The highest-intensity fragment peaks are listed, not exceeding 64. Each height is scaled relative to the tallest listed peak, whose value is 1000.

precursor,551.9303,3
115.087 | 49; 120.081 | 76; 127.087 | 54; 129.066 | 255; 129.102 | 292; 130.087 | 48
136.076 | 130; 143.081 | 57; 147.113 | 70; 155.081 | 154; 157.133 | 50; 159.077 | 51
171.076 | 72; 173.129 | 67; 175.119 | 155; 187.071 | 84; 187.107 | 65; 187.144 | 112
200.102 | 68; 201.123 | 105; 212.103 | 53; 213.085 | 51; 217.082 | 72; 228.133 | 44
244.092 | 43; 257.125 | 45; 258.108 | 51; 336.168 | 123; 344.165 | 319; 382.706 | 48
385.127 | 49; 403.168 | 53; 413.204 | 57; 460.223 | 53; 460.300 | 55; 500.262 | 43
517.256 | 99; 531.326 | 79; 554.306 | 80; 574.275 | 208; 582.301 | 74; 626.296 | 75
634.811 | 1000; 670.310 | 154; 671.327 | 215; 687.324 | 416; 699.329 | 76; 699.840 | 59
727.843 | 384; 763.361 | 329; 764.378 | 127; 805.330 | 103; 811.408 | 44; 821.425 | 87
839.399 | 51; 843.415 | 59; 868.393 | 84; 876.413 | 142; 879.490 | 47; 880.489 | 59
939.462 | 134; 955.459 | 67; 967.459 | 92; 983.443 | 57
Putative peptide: GAAGEPGRDGVP(+15.99)GGPGMR
How sure: 0.80
Next best: GAAGEPGRDGVPGGPGM(+15.99)R [0.20]
Source protein: Collagen alpha-1(III) chain (COL3A1, P02461)
Position in protein: 519-536
Organism: Homo sapiens
Measured neutral mass: 1652.769 Da
Marked peaks, taking the likeliest candidate: 115.087 is int(AA-CO), 127.087 is int(PG-CO), 129.066 is b2, 143.081 is int(AA), 155.081 is int(PG), 159.077 is int(GE-CO), 171.076 is int(P(+15.99)G), 175.119 is y1, 187.071 is int(GE), 200.102 is b3, 212.103 is int(GGP), 257.125 is b4, 258.108 is int(AGE), 344.165 is y7++, 517.256 is y5, 574.275 is y6, 582.301 is int(PGRDGV), 626.296 is y13-NH3++, 634.811 is y13++, 687.324 is y7, 699.329 is y14++, 727.843 is y15++, 763.361 is y16++, 843.415 is y9, 868.393 is b10, 939.462 is a11, 967.459 is b11

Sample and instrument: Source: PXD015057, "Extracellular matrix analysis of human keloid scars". Sample from Homo sapiens. Experimental condition: material: dermis (de-epithelialized skin); extract: 0.5 M sodium chloride (loosely bound ECM fraction). The proteins underwent trypsin digestion. These spectra were measured on Q Exactive.